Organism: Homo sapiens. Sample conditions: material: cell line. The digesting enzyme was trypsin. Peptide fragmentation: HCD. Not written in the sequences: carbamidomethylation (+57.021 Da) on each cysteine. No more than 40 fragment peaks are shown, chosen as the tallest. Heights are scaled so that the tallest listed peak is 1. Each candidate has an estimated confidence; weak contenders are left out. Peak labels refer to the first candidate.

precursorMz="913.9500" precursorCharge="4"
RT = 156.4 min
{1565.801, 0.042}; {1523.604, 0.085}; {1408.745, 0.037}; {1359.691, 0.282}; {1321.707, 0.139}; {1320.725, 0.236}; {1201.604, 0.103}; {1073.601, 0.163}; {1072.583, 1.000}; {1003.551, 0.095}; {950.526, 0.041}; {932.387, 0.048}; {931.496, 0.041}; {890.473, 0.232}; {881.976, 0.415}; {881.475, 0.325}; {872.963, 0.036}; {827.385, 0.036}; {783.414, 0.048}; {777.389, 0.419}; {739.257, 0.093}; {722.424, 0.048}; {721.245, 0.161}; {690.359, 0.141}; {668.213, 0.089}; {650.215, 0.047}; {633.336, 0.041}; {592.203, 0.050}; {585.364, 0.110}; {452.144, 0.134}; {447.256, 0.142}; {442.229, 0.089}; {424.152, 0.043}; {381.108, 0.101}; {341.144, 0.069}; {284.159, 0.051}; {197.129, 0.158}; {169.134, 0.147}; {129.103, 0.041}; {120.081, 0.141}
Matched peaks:
y5	585.36
y6	722.42
y8	950.53
y12	1320.73
y15	1565.80
y15^2+	783.41
y17^2+	881.48
y28^3+	931.50
b10	932.39
b16	1523.60
y1-H2O	129.10
y17-NH3^2+	872.96
int. PVS	284.16
int. PVSAS	442.23
immonium F	120.08
y17^2+ 13C	881.98
Best hit: GAGFNQNN(deam)GAGSENFGLGVVPVSASPSSVEVHPVLEK [tentative, 60%]; GAGFNQN(deam)NGAGSENFGLGVVPVSASPSSVEVHPVLEK [speculative, 10%]; GAGFN(deam)QNNGAGSENFGLGVVPVSASPSSVEVHPVLEK [speculative, 10%]; GAGFNQ(deam)NNGAGSENFGLGVVPVSASPSSVEVHPVLEK [speculative, 5%]
The peaks do not settle the modification site.
Precursor neutral mass: 3651.771 Da